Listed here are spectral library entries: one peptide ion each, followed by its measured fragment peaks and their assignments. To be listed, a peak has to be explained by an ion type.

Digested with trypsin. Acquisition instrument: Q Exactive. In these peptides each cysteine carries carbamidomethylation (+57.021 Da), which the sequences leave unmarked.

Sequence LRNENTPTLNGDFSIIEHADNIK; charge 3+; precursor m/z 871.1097
199.108 17 internal TP
201.123 28 internal SI
216.098 15 internal NT
374.239 14 y(3)
426.235 13 internal PTLN
489.268 26 y(4)
513.279 13 b(4)
560.304 58 y(5)
598.285 13 internal PTLNGD
627.321 33 b(5)
697.363 70 y(6)
700.372 26 a(6)
728.369 85 b(6)
808.397 13 b(7)-17
826.405 48 y(7)
908.458 35 b(8)-18
926.470 67 b(8)
939.489 100 y(8)
1011.555 13 a(9)
1039.551 33 b(9)
1052.571 29 y(9)
1139.604 44 y(10)
1153.596 25 b(10)
1325.646 55 b(12)
1458.714 16 y(13)
1572.761 29 y(14)
Assignment confidence: 99%

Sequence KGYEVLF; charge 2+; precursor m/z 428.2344
72.082 14 imm(V)
84.082 26 imm(K-17)
86.097 100 imm(L/I)
120.081 82 imm(F)
136.076 2 imm(Y)
166.086 55 y(1)
221.092 4 internal GY
279.171 4 y(2)
350.135 5 internal GYE
460.219 4 b(4)-18
478.230 5 b(4)
549.305 8 a(5)
559.287 2 b(5)-18
577.299 13 b(5)
662.390 1 a(6)
690.382 2 b(6)
Assignment confidence: 85%

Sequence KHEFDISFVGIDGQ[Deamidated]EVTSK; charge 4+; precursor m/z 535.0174
147.113 41 y(1)
159.076 13 internal GQ[Deamidated]-28
171.113 22 internal GI
173.056 15 internal DG
173.129 29 internal IS-28
183.113 17 internal IS-18
187.072 27 internal GQ[Deamidated]
201.123 33 internal IS
207.113 30 internal SF-28
216.135 18 y(2)-18
229.118 20 internal DI
234.145 65 y(2)
235.108 19 internal SF
316.114 15 internal GQ[Deamidated]E
335.192 100 y(3)
434.261 47 y(4)
545.293 21 y(5)-18
563.304 63 y(5)
657.301 15 b(5)
749.368 47 y(7)
839.404 18 b(7)-18
846.385 20 y(8)-18
857.415 23 b(7)
864.395 54 y(8)
1004.485 40 b(8)
1160.574 23 b(10)
Assignment confidence: 95%

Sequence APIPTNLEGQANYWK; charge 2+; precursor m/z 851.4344
129.103 5 y(1)-18
130.087 8 y(1)-17
136.076 11 imm(Y)
141.102 48 a(2)
147.113 11 y(1)
159.092 21 imm(W)
169.097 100 b(2)
171.113 12 internal PT-28
181.097 3 internal PT-18
183.150 11 internal PI-28
199.108 11 internal PT
211.144 6 internal PI
228.135 3 internal NL
254.186 4 a(3)
264.171 5 b(3)-18
282.182 10 b(3)
295.140 8 internal PTN-18
313.151 15 internal PTN
333.192 15 y(2)
426.235 9 internal IPTN
496.256 6 y(3)
555.278 8 internal PTNLE
610.299 8 y(4)
681.337 8 y(5)
710.847 3 y(12)^2
866.417 23 y(7)
977.449 4 y(8)-18
995.459 18 y(8)
1108.542 10 y(9)
1222.587 13 y(10)
1323.635 10 y(11)
1402.672 3 y(12)-18
1403.661 3 y(12)-17
1420.686 42 y(12)
1533.765 4 y(13)
Assignment confidence: 99%